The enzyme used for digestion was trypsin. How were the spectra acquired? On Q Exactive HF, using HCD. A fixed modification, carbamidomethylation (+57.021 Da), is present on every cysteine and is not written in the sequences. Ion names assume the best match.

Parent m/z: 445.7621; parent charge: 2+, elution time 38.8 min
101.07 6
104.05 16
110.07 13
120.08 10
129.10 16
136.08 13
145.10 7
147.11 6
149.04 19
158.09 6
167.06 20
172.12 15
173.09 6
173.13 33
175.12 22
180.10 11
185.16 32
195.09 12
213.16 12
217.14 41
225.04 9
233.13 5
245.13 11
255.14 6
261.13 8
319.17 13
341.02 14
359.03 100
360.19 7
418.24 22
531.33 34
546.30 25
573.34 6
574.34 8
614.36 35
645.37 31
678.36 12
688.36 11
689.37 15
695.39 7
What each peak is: 104.05 = imm. M, 158.09 = y1-NH3, 175.12 = y1, 185.16 = a2, 213.16 = b2, 319.17 = y3, 360.19 = b3, 418.24 = y4, 531.33 = y5, 614.36 = y6-CH4SO, 678.36 = y6
Candidates:
1. VLM[Oxidation]IVSGR: confident, 99%
PTMs: oxidation on M3
Elemental formula: C38H71N11O11S
Precursor mass error: +4.6 ppm
Bonds covered: 5 of 7
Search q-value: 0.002
Order not fixed by the main ion series: V1-L2, S6-G7